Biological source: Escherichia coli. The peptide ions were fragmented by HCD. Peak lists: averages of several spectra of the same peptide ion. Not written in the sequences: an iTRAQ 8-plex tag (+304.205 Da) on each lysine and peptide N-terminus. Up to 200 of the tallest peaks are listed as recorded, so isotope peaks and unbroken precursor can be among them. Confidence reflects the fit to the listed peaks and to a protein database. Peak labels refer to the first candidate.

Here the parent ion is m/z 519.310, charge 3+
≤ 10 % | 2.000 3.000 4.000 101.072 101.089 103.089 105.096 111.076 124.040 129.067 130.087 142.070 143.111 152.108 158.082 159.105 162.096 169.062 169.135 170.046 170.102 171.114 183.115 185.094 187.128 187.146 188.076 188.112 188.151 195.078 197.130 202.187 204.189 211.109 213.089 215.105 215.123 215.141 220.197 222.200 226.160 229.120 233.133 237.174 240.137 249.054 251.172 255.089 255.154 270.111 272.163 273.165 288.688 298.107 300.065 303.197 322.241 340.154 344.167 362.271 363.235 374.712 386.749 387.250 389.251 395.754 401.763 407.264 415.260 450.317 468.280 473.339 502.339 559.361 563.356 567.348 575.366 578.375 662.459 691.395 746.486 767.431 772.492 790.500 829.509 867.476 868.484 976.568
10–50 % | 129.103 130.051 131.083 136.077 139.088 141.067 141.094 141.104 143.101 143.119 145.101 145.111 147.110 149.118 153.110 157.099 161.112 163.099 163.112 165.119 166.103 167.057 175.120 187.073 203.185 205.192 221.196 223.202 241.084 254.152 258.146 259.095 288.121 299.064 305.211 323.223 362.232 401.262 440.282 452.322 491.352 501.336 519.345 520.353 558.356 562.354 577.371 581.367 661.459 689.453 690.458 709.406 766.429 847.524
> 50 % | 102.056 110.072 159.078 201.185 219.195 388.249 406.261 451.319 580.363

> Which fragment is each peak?
451.32 → y_1
406.26 → b_1
102.06 → immonium E
580.36 → y_2
689.45 → b_4
305.21 → tag ion
766.43 → y_4
661.46 → a_4
562.35 → y_2-18
501.34 → b_2-18
452.32 → y_1 isotope
558.36 → b_3-18
690.46 → b_4 isotope
254.15 → int(GLT-18)
581.37 → y_2 isotope
491.35 → a_2
288.12 → int(TGE)
709.41 → y_3
847.52 → b_6
767.43 → y_4 isotope
272.16 → int(GLT)
867.48 → y_5
226.16 → y_1^2+
790.50 → b_5
407.26 → b_1 isotope
270.11 → int(TGE-18)
662.46 → a_4 isotope
829.51 → b_6-18
691.40 → y_3-18
563.36 → y_2-18 isotope
772.49 → b_5-18
868.48 → y_5 isotope
976.57 → b_7
559.36 → b_3-18 isotope
273.17 → int(GLT) isotope
374.71 → y_4-18^2+
255.15 → int(GLT-18) isotope
502.34 → b_2-18 isotope

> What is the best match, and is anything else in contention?
TLGLTGEEK
Match probability: 99%
Alternative assignments: none

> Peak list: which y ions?
y1, y2, y3, y4 and y5.

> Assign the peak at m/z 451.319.
The peak at m/z 451.319 is y_1: the last residue (K), charge 1+.

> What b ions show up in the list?
b1, b4, b5, b6 and b7.